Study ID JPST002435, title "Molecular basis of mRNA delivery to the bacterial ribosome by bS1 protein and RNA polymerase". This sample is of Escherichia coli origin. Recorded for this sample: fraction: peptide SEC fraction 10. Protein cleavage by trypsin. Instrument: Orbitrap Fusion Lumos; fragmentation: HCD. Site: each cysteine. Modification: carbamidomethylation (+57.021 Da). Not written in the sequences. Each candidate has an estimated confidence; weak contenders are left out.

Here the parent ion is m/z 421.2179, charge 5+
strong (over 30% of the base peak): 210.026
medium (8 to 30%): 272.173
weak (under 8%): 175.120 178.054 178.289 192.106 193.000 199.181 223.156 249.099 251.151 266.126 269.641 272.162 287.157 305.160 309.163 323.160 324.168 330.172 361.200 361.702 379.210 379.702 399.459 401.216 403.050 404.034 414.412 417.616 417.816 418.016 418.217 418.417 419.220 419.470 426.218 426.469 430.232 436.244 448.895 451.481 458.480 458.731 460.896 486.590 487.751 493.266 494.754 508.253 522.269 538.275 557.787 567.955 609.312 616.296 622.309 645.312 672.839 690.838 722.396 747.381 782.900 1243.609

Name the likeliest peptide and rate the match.
HQLEHILNEEHIAHEPR
Reliability: almost certain

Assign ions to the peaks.
  175.12 y1
  192.11 y3-H2O^2
  223.16 HI-CO internal
  249.10 b2-NH3
  251.15 HI internal
  266.13 b2
  269.64 y4^2
  272.17 y2
  287.16 y7^3
  305.16 y5^2
  323.16 b5^2
  330.17 y8^3
  361.20 b3-H2O
  361.70 y6^2
  379.21 b3
  379.70 b6^2
  401.22 y3
  417.62 precursor-H2O^5
  417.82 precursor-NH3^5
  418.02 precursor-NH3^5 isotope
  418.22 precursor-NH3^5 2nd isotope
  418.42 precursor-NH3^5 3rd isotope
  430.23 y7^2
  436.24 b7^2
  448.90 y11^3
  460.90 b11^3
  486.59 y12^3
  493.27 b8^2
  494.75 y8^2
  508.25 b4
  522.27 b13^3
  538.28 y4
  557.79 b9^2
  567.96 b14^3
  609.31 y5
  616.30 y10^2
  622.31 b10^2
  645.31 b5
  672.84 y11^2
  690.84 b11^2
  722.40 y6
  747.38 b12^2
  782.90 b13^2
  1243.61 b10

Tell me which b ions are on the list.
b2, b3, b4, b5, b6, b7, b8, b9, b10, b11, b12, b13 and b14.

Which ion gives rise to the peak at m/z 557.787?
The peak at m/z 557.787 belongs to b9^2, i.e. the first 9 residues (HQLEHILNE), charge 2+.

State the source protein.
DNA polymerase III subunit tau (dnaX, P06710), residues 185 to 201.

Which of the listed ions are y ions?
y1, y2, y3, y4, y5, y6, y7, y8, y10, y11 and y12.